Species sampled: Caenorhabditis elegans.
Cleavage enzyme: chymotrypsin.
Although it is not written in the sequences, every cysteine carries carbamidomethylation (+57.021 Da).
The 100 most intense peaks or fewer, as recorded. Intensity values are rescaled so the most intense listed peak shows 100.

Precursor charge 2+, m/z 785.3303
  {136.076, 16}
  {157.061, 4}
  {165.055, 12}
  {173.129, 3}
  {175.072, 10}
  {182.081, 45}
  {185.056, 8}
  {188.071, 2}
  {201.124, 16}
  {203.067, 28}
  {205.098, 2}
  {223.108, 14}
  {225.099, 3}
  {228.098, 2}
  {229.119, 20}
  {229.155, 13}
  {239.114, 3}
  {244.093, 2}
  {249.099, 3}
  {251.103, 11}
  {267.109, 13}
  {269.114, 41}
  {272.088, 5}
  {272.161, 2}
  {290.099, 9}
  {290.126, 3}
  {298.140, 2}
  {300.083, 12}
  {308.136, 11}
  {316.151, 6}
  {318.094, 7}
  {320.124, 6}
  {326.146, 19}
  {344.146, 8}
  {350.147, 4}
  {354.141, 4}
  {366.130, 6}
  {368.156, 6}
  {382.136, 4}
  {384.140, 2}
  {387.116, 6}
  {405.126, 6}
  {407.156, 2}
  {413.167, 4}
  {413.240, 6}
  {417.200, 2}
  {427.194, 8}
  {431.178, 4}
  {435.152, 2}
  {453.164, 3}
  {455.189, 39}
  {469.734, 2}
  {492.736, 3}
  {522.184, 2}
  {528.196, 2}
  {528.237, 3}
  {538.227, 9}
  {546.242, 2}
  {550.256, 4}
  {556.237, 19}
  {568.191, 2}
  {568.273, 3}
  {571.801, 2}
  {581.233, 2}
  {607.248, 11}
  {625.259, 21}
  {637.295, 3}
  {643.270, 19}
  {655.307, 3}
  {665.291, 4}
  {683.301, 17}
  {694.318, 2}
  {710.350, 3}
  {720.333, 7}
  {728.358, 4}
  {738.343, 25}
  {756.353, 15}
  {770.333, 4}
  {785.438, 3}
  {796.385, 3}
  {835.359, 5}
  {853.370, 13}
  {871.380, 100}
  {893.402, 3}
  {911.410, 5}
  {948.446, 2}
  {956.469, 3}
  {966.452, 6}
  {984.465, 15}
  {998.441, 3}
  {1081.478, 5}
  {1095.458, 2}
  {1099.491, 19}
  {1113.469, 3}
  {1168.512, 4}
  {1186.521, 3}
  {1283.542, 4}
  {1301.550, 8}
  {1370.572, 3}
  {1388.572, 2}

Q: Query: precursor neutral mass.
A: 1568.646 Da, which is the difference m/z − 1.00728 multiplied by 2.

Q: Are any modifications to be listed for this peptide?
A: Negative.

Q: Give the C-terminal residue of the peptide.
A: Tyrosine (Y)

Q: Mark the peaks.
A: 182.08 = y1 +Y | 269.11 = y2 +S | 384.14 = y3 +D | 326.15 = b3 +TSH | 455.19 = b4 +E | 556.24 = b5 +T | 643.27 = b6 +S | 756.35 = b7 +L | 871.38 = b8 +D | 984.47 = b9 +L | 492.74 = b9^2 | 1099.49 = b10 +D | 1186.52 = b11 +S | 1301.55 = b12 +D | 1388.57 = b13 +S | 251.10 = y2-18 | 366.13 = y3-18 | 453.16 = y4-18 | 568.19 = y5-18 | 308.14 = b3-18 | 538.23 = b5-18 | 625.26 = b6-18 | 738.34 = b7-18 | 853.37 = b8-18 | 966.45 = b9-18 | 1081.48 = b10-18 | 1168.51 = b11-18 | 1283.54 = b12-18 | 1370.57 = b13-18 | 427.19 = a4 | 728.36 = a7 | 956.47 = a9 | 173.13 = SL-28 internal | 175.07 = DS-28 internal | 185.06 = DS-18 internal | 201.12 = SL internal | 203.07 = DS internal | 225.10 = SH internal | 229.12 = LD internal | 239.11 = HE-28 internal | 249.10 = HE-18 internal | 267.11 = HE internal | 272.09 = SDS-18 internal | 290.10 = SDS internal | 298.14 = SLD-18 internal | 300.08 = DSD-18 internal | 316.15 = SLD internal | 318.09 = DSD internal | 344.15 = DLD internal | 350.15 = HET-18 internal | 354.14 = SHE internal | 368.16 = HET internal | 405.13 = DSDS internal | 417.20 = TSLD internal | 431.18 = DLDS internal | 136.08 = Y immonium

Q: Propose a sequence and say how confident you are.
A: {"TSHETSLDLDSDSY": "99%"}